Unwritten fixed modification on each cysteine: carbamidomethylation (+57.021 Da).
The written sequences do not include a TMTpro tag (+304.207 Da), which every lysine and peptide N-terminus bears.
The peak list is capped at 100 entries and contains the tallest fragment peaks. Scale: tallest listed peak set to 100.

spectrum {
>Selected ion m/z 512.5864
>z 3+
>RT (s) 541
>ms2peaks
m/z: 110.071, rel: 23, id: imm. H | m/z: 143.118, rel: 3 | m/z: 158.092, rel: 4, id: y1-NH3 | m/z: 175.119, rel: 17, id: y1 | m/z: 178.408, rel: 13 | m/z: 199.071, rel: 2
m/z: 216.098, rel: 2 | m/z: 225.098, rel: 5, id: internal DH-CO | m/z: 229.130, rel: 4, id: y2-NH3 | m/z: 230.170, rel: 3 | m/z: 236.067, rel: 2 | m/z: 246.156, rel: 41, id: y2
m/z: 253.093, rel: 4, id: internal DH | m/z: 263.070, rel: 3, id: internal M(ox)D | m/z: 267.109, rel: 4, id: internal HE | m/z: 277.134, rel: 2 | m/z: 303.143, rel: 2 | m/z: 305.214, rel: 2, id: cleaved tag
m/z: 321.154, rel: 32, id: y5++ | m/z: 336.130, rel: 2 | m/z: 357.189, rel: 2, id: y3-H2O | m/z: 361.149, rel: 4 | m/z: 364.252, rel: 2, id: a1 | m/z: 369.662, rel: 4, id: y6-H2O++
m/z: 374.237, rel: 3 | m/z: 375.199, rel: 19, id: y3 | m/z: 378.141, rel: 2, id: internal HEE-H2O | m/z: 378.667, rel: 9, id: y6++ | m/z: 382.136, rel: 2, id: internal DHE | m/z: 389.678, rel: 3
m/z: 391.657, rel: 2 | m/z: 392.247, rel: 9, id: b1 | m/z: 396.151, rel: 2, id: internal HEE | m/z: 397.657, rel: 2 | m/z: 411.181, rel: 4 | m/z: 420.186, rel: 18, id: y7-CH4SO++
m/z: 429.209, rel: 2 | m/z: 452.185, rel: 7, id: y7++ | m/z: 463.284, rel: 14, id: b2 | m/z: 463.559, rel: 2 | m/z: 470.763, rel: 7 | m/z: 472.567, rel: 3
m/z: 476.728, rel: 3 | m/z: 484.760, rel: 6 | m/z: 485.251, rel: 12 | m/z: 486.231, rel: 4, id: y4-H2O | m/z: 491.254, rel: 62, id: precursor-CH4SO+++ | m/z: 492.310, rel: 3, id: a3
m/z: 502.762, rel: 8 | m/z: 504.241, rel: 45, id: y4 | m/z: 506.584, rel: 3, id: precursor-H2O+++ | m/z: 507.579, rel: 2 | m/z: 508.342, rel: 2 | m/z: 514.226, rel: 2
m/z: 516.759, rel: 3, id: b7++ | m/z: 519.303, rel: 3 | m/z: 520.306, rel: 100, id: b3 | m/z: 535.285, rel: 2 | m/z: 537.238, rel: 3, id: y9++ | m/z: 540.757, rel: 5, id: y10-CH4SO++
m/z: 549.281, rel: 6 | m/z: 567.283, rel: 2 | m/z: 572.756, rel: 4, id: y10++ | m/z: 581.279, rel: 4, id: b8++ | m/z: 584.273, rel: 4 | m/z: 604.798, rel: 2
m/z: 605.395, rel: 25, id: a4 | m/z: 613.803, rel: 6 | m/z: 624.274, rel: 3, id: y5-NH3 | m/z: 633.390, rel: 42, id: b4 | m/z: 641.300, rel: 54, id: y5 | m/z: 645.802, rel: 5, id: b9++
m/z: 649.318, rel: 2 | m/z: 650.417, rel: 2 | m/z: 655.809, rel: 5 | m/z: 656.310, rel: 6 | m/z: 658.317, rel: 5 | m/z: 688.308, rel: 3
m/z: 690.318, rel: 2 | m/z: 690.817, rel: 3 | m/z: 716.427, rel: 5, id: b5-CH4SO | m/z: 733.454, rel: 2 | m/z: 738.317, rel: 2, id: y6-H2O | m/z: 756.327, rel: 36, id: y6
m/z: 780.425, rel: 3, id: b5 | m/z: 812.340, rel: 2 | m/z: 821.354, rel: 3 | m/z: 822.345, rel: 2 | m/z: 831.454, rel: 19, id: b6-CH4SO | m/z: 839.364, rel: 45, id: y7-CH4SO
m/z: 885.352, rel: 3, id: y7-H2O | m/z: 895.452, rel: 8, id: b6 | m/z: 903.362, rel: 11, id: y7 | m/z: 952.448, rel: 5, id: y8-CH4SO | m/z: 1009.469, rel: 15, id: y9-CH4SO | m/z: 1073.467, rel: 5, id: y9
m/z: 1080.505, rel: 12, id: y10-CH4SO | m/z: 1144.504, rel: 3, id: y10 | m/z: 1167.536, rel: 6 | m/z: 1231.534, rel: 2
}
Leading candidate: SAGIM(ox)DHEEAR
Conf.: secure
Lower-ranked matches: none found
Matched intensity: 82%; Backbone bonds with an ion: 10 of 10; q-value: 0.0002; Observed mass: 1534.737 Da; Termini: one end was not made by the enzyme

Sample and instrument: Sample origin: Homo sapiens. Sample conditions: strain: HCT116; material: cell lysate; extract: soluble fraction after 48-58 °C heat gradient; multiplexed treatments: water control, O-acetyl-ADP-ribose, ADP-ribose, nicotinamide, NAD, AMP (1 mM each). Proteins were subjected to digestion with trypsin. Mass spectrometer Orbitrap Fusion Lumos, fragmentation HCD.